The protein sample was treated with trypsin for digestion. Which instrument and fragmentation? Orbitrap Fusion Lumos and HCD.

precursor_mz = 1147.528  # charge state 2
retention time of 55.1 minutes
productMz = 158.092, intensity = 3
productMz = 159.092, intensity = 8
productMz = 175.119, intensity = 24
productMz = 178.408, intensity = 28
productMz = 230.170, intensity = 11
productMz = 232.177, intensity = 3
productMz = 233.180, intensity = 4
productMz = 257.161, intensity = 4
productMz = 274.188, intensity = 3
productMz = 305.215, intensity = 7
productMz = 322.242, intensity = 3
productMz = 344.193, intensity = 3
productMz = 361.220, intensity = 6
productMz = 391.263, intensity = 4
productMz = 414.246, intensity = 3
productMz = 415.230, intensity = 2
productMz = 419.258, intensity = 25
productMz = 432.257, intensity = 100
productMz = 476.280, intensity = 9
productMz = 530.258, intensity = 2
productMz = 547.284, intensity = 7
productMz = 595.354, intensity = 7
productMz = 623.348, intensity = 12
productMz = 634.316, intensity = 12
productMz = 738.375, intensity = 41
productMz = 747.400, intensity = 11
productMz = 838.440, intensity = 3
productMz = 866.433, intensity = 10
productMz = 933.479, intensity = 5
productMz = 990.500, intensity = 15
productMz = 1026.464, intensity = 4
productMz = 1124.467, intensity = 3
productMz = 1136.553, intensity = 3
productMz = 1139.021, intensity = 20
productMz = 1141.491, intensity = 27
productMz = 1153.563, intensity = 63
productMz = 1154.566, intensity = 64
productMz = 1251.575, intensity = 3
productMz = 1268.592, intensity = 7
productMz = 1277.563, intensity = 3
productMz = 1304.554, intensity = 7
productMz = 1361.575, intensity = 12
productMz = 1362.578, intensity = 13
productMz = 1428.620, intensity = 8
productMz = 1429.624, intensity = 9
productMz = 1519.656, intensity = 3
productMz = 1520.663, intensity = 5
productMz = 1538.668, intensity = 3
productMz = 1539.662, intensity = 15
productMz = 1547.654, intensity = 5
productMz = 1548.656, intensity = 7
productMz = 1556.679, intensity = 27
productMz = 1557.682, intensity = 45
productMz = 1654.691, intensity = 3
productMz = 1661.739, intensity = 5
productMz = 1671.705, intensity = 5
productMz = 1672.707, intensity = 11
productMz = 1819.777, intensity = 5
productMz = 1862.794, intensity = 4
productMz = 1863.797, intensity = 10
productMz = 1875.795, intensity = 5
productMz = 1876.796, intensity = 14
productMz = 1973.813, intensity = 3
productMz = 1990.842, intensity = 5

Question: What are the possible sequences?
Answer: [+304.2071]-NGFDQC[+57.0215]DYGWLSDASVR
Match probability: 0.99
Could also be: nothing close

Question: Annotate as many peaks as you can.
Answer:
158.092,y1-NH3+
159.092,immonium W
175.119,y1+
257.161,y2-NH3+
274.188,y2+
305.215,cleaved tag
344.193,y3-NH3+
361.220,y3+
391.263,a1+
414.246,y4-H2O+
415.230,y4-NH3+
419.258,b1+
432.257,y4+
476.280,b2+
530.258,y5-NH3+
547.284,y5+
595.354,a3+
623.348,b3+
634.316,y6+
738.375,b4+
747.400,y7+
838.440,a5+
866.433,b5+
933.479,y8+
990.500,y9+
1026.464,b6+
1124.467,b7-NH3+
1139.021,precursor-NH3++
1141.491,b7+
1153.563,y10+
1154.566,y10+ M+1
1251.575,y11-NH3+
1268.592,y11+
1304.554,b8+
1361.575,b9+
1362.578,b9+ M+1
1428.620,y12+
1429.624,y12+ M+1
1519.656,a10+
1538.668,y13-H2O+
1539.662,y13-NH3+
1547.654,b10+
1548.656,b10+ M+1
1556.679,y13+
1557.682,y13+ M+1
1654.691,y14-NH3+
1671.705,y14+
1862.794,b13+
1863.797,b13+ M+1
1875.795,y16+

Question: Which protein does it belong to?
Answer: Versican core protein (VCAN, P13611), residues 289 to 305.

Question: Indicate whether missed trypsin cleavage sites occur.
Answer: Zero missed sites.